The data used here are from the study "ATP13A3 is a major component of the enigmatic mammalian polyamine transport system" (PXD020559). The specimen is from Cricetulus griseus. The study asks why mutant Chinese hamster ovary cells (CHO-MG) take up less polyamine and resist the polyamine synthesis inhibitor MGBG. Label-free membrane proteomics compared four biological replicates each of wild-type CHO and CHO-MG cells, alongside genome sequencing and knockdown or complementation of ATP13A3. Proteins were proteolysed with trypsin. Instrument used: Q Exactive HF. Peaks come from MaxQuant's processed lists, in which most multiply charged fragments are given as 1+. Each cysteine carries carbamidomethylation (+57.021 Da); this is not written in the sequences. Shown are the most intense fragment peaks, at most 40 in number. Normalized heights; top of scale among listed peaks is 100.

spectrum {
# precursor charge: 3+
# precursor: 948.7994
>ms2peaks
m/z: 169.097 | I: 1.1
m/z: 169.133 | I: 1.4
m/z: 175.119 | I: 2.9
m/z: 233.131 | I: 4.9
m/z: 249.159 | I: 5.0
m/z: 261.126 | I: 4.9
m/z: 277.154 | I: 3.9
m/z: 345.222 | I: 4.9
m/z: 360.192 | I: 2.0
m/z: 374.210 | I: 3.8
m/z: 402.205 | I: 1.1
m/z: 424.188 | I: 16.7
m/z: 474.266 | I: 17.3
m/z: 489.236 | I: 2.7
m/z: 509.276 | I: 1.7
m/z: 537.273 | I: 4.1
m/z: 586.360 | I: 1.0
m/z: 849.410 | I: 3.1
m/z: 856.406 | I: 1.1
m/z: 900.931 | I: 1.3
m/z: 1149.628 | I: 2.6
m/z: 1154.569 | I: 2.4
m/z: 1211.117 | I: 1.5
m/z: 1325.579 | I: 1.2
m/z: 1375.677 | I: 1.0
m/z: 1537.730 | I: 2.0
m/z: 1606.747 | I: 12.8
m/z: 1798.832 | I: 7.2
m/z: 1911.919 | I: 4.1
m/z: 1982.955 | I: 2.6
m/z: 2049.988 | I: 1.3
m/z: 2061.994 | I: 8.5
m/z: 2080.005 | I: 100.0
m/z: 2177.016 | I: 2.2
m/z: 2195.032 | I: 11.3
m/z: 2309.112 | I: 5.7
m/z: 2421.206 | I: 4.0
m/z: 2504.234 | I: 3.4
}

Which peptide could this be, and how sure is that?
YIM[Oxidation]ILDPAISSSGPAGSYRPYDEGLR, confident

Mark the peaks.
175.119 y1 | 345.222 y3 | 474.266 y4 | 849.410 y7 | 1537.730 y14 | 856.406 y16++ | 1798.832 y17 | 1911.919 y18 | 1982.955 y19 | 2080.005 y20 | 2195.032 y21 | 1154.569 y22++ | 2421.206 y23 | 277.154 b2 | 424.188 b3 | 537.273 b4 | 1606.747 y15-H2O | 2061.994 y20-H2O | 2177.016 y21-H2O | 2504.234 y24-CH4SO | 360.192 b3-CH4SO | 586.360 b5-CH4SO | 249.159 a2 | 509.276 a4 | 169.097 int(PA) | 233.131 int(IM[Oxidation]-CO) | 261.126 int(IM[Oxidation]) | 374.210 int(IM[Oxidation]I) | 489.236 int(M[Oxidation]ILD)

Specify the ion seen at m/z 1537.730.
The ion y14 gives the peak at m/z 1537.730; it corresponds to the last 14 residues (GPAGSYRPYDEGLR), charge 1+.